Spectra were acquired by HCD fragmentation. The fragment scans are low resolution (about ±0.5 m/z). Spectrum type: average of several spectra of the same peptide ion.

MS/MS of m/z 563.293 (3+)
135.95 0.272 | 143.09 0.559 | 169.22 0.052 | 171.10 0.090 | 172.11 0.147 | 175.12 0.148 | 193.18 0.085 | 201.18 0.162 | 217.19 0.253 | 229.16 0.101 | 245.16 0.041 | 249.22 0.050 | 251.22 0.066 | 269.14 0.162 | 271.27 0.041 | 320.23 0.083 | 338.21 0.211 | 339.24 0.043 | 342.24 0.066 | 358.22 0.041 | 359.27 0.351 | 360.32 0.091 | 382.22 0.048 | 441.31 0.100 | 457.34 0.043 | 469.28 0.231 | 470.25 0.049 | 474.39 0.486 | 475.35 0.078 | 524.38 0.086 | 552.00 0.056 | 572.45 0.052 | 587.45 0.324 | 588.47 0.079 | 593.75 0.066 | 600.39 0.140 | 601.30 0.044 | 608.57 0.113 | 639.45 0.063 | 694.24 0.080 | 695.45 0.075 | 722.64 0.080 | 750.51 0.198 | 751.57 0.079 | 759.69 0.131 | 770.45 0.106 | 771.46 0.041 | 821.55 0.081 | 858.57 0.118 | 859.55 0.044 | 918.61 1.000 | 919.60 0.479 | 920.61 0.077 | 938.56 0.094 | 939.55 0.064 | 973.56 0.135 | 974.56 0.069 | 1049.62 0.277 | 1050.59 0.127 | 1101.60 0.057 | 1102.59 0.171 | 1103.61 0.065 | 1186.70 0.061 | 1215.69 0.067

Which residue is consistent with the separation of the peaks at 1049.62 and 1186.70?
Observed 137.08, residue mass 137.06, matched to histidine (H).

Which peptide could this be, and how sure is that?
GLMSIHMPAYLDALR [very strong]

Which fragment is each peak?
175.12  y1
359.27  y3
474.39  y4
587.45  y5
750.51  y6
821.55  y7
918.61  y8
1049.62  y9
1186.70  y10
593.75  y10^2
694.24  y12^2
759.69  y13^2
171.10  b2
639.45  b6
320.23  b6^2
770.45  b7
938.56  b9
1101.60  b10
271.27  y2-17
342.24  y3-17
457.34  y4-17
143.09  a2
360.32  y3 isotope
475.35  y4 isotope
588.47  y5 isotope
751.57  y6 isotope
771.46  b7 isotope
919.60  y8 isotope
939.55  b9 isotope
1050.59  y9 isotope

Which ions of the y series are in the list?
y1, y3, y4, y5, y6, y7, y8, y9, y10, y12 and y13.

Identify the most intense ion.
You are looking at y8 at m/z 918.61, which corresponds to the last 8 residues (PAYLDALR), charge 1+.